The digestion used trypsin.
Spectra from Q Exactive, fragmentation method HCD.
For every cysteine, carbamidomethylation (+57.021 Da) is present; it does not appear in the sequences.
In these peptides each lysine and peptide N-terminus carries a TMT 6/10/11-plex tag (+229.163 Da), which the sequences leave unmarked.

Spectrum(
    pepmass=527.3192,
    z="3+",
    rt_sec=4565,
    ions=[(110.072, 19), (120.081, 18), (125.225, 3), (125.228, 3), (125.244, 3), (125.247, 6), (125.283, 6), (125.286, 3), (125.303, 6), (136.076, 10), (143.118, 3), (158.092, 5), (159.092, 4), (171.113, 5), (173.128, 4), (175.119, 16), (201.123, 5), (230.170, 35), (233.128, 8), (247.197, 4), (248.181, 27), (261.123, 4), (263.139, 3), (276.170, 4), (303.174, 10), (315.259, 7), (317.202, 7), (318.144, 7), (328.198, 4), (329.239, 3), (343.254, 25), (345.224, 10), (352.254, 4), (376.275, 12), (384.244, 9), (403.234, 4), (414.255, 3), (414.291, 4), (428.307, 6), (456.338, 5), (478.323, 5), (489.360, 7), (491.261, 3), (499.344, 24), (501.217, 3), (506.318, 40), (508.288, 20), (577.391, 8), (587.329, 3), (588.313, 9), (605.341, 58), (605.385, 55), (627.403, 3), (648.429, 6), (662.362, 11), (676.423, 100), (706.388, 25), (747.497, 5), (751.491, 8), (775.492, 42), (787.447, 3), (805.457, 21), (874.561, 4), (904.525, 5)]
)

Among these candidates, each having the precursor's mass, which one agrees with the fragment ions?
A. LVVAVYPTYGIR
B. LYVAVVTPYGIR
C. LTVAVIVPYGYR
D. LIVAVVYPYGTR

B, that is, LYVAVVTPYGIR.

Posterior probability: 99%
What each peak is:
136.076: immonium Y
143.118: internal VA-28
158.092: y1-17
171.113: internal VA
173.128: internal VT-28
175.119: y1
201.123: internal VT
230.170: whole tag
233.128: internal PY-28
261.123: internal PY
263.139: internal YV
303.174: y5(2+)
315.259: a1
318.144: internal PYG
328.198: y3-17
343.254: b1
345.224: y3
403.234: y7(2+)
478.323: a2
491.261: y4-17
506.318: b2
508.288: y4
577.391: a3
588.313: y5-17
605.341: y5
605.385: b3
648.429: a4
676.423: b4
706.388: y6
747.497: a5
775.492: b5
787.447: y7-18
805.457: y7
874.561: b6
904.525: y8